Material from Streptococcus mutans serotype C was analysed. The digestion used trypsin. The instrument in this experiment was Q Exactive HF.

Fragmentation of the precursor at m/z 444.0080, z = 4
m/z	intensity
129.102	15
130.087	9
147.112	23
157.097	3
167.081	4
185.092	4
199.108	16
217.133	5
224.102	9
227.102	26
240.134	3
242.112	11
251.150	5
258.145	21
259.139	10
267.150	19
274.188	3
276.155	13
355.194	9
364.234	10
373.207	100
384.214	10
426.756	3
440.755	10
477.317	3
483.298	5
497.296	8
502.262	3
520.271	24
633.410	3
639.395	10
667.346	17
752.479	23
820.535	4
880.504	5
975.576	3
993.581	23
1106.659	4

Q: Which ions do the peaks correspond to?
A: 129.10 [y1-H2O]; 130.09 [y1-NH3]; 147.11 [y1]; 157.10 [int PS-CO]; 167.08 [int PS-H2O]; 185.09 [int PS]; 199.11 [int PE-CO]; 224.10 [int PSG-H2O]; 227.10 [int PE]; 242.11 [int PSG]; 251.15 [int LH]; 258.15 [y2-H2O]; 276.16 [y2]; 355.19 [y3-H2O]; 364.23 [int LHL]; 373.21 [y3]; 477.32 [int LHLI]; 497.30 [b9++]; 502.26 [y4-H2O]; 520.27 [y4]; 639.40 [b5]; 667.35 [y5]; 752.48 [b6]; 975.58 [b9-H2O]; 993.58 [b9]; 1106.66 [b10]

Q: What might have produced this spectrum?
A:
* FKLHLIPSGIFFPEK | almost certain, 99%

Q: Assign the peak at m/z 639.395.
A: What appears at m/z 639.395 is b5, namely the first 5 residues (FKLHL), charge 1+.

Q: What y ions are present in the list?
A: y1, y2, y3, y4 and y5.